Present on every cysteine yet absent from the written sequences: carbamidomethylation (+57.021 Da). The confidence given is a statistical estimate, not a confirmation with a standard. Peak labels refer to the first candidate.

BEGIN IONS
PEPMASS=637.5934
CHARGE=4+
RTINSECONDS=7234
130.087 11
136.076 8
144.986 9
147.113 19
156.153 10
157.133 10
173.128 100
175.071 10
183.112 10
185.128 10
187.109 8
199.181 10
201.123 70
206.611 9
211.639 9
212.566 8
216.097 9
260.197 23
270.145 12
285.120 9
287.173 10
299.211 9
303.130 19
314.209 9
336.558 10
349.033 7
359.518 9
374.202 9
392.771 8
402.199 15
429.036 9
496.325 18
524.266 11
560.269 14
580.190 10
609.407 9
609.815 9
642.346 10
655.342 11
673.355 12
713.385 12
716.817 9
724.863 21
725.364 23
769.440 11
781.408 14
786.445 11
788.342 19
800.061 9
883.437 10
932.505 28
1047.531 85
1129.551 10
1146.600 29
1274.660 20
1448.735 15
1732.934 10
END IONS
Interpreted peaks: 147.11 -> y1 +K, 260.20 -> y2 +L, 496.33 -> y4 +HV, 609.41 -> y5 +L, 769.44 -> y6 +C, 932.51 -> y7 +Y, 1047.53 -> y8 +D, 524.27 -> y8++, 1146.60 -> y9 +V, 1274.66 -> y11 +GA, 1448.74 -> y13 +SS, 724.86 -> y13++, 781.41 -> y14++ +L, 201.12 -> b2 +SL, 314.21 -> b3 +I, 130.09 -> y1-NH3, 183.11 -> b2-H2O, 642.35 -> b7-H2O, 713.39 -> b8-H2O, 173.13 -> a2, 157.13 -> int AL-CO, 175.07 -> int SS, 185.13 -> int AL, 216.10 -> int SGA, 303.13 -> int SSGA, 136.08 -> imm. Y, 725.36 -> y13++ isotope
Proposed peptide: SLISSATAAALLSSGAVDYCLHVLK
Posterior probability: 99%
Modifications: only the fixed ones | Elemental formula: C112H187N29O36S | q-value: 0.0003 | Peptide ends: one end was not made by the enzyme | Order taken from the database: S1-L2, S4-L11, G15-A16, H22-V23

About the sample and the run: Proteins were cut into peptides with trypsin. The mass spectrometer used was Orbitrap Exploris 480, with HCD as the fragmentation method.